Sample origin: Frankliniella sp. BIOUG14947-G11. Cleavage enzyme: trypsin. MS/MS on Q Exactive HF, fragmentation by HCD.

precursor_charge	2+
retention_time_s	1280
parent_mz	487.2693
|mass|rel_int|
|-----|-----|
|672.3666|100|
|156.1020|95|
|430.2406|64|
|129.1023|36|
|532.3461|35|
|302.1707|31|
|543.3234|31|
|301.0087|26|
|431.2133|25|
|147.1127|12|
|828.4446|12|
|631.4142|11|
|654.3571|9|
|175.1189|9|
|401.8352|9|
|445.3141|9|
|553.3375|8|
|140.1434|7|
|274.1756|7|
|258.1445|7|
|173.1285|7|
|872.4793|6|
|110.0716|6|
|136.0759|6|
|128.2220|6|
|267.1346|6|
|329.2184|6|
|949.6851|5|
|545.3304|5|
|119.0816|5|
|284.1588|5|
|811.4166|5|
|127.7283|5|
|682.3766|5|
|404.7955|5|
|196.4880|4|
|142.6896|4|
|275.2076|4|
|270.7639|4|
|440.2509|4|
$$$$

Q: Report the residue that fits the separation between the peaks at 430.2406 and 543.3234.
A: A difference of 113.0828 is observed; it matches leucine or isoleucine (L/I), residue mass 113.0841.

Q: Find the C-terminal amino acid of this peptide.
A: That is arginine (R).

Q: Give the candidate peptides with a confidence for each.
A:
1. TK(lac)EIPASR, probability 90%

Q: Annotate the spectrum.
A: y1 (175.1189); a2 (274.1756); b2-H2O (284.1588); b2 (302.1707); y4 (430.2406); b3 (431.2133); y5 (543.3234); y6-H2O (654.3571); y6 (672.3666); y7 (872.4793)

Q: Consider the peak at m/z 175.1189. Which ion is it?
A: Peak m/z 175.1189 -> y1: the last residue (R), charge 1+.

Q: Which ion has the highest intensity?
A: It is y6 at m/z 672.3666: the last 6 residues (EIPASR), charge 1+.